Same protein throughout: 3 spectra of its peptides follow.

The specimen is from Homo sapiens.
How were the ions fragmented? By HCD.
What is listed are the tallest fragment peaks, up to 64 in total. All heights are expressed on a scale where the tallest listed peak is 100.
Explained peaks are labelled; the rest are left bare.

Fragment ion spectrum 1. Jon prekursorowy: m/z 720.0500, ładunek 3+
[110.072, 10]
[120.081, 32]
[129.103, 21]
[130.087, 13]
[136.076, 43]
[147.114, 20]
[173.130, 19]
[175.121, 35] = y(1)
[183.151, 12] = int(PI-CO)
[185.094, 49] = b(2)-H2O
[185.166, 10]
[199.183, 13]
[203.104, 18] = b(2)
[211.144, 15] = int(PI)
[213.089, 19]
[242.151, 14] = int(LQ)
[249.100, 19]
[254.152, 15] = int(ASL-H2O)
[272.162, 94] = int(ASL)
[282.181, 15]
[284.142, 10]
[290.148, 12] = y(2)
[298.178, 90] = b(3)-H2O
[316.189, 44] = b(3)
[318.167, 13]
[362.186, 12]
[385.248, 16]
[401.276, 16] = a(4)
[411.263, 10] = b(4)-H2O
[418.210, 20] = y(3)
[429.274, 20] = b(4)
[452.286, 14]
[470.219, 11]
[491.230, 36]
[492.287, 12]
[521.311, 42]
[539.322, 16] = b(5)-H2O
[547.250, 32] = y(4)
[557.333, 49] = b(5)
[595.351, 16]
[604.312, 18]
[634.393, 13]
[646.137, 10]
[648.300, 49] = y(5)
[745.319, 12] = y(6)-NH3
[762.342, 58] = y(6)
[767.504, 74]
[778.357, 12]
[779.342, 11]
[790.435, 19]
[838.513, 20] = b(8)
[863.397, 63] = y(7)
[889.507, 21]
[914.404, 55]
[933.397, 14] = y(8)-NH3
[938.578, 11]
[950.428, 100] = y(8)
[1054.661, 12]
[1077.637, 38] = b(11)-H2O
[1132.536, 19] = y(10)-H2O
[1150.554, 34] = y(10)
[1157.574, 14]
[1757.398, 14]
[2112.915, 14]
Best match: TTLLQPIAVASLSTNTEQDR
Confidence: 90%

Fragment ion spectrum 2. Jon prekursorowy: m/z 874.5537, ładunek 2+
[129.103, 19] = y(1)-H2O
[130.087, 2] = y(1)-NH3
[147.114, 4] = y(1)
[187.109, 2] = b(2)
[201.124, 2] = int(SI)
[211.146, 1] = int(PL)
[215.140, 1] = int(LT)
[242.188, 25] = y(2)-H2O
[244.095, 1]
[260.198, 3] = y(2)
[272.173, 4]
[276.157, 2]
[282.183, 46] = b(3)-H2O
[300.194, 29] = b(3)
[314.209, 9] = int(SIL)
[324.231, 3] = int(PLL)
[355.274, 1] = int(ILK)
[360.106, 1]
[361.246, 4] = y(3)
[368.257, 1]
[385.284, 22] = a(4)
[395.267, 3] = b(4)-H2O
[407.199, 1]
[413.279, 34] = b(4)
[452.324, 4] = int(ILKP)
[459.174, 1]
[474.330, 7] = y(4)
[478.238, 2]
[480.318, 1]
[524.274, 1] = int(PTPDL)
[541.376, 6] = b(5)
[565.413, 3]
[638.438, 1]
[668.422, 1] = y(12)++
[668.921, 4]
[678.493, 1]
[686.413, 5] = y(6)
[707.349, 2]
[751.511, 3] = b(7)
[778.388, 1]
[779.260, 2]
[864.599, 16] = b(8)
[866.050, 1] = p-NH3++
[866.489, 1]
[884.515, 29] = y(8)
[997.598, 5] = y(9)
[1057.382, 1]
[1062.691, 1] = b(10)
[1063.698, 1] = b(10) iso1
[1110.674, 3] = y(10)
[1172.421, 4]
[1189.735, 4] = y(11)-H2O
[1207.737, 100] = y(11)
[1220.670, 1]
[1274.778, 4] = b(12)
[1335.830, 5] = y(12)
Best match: VSILKPLLPTPDLTLK
Confidence: 99%

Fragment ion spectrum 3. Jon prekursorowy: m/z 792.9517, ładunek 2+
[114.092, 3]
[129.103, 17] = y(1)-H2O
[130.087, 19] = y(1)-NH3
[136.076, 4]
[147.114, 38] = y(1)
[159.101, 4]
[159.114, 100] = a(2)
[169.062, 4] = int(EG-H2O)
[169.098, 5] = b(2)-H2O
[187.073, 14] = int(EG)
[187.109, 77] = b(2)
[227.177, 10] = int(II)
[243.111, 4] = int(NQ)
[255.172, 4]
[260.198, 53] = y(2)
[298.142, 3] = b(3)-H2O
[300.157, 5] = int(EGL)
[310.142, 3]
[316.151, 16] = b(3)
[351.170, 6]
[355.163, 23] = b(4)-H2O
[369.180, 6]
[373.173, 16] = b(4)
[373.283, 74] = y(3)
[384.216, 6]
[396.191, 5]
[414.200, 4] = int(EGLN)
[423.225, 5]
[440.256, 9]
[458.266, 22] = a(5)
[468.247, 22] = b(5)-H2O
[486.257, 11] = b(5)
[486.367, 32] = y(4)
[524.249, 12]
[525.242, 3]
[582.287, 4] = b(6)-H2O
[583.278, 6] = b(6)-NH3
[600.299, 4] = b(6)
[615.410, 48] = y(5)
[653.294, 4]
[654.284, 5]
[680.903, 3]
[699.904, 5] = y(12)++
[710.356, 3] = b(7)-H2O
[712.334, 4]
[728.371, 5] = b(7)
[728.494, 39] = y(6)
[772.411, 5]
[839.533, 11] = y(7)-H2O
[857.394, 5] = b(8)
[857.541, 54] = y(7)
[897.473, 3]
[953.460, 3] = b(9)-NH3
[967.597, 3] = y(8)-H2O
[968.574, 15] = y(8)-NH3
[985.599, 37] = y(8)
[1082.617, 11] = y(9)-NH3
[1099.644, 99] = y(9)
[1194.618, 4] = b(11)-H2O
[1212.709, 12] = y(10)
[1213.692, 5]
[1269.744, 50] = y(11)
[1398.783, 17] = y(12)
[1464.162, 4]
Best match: SVEGLNQEIEIIIK
Confidence: 99%

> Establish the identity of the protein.
Protein FAM117B (FAM117B, Q6P1L5).

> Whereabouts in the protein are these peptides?
SVEGLNQEIEIIIK (345-358), VSILKPLLPTPDLTLK (515-530), TTLLQPIAVASLSTNTEQDR (544-563).

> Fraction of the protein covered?
Coverage by residue: 50 of 589 (8%).